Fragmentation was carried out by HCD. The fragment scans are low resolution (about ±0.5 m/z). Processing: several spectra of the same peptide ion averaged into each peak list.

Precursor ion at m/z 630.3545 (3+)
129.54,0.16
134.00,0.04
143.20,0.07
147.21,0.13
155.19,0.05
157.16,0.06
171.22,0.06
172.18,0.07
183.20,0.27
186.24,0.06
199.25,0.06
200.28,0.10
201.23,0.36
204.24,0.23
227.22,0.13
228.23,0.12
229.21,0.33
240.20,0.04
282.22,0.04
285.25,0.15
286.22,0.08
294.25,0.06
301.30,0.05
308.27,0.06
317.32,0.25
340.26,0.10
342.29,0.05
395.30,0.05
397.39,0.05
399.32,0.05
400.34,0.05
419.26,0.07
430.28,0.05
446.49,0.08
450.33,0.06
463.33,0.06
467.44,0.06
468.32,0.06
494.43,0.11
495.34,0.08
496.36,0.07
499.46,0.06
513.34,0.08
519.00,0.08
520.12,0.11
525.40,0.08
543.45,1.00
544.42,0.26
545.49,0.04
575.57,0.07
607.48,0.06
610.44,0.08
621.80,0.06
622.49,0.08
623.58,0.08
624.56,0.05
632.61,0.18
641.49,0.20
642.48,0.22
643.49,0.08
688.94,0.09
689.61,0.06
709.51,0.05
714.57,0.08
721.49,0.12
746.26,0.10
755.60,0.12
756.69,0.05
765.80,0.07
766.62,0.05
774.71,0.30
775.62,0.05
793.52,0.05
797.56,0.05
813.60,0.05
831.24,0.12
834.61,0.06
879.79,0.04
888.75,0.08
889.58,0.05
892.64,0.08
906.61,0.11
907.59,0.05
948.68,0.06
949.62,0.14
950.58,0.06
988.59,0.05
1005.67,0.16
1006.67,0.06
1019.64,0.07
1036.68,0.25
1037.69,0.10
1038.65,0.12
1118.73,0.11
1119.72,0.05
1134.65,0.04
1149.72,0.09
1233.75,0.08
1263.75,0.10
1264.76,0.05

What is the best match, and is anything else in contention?
LDLGNLNLSGHLVPELGK (99%)

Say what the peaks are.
{"y5": 543.45, "a2": 201.23, "b2": 229.21, "y15++": 774.71, "y5 M+1": 544.42, "y10": 1036.68, "y3": 317.32, "y2": 204.24, "y6": 642.48, "y12++": 632.61, "y9": 949.62, "y1": 147.21, "y16++": 831.24, "y7": 755.60, "y10 M+1": 1037.69, "y14++": 746.26, "b4++": 200.28, "y12": 1263.75, "y13++": 688.94, "y11": 1149.72, "y4": 446.49, "y17++": 888.75, "y6 M+1": 643.49, "y8": 892.64, "b5": 513.34, "y10++": 519.00, "y5-H2O": 525.40, "y11++": 575.57, "y2-H2O": 186.24, "b10++": 499.46, "y9 M+1": 950.58, "y12 M+1": 1264.76, "b4": 399.32, "y7 M+1": 756.69, "b3": 342.29, "b11": 1134.65}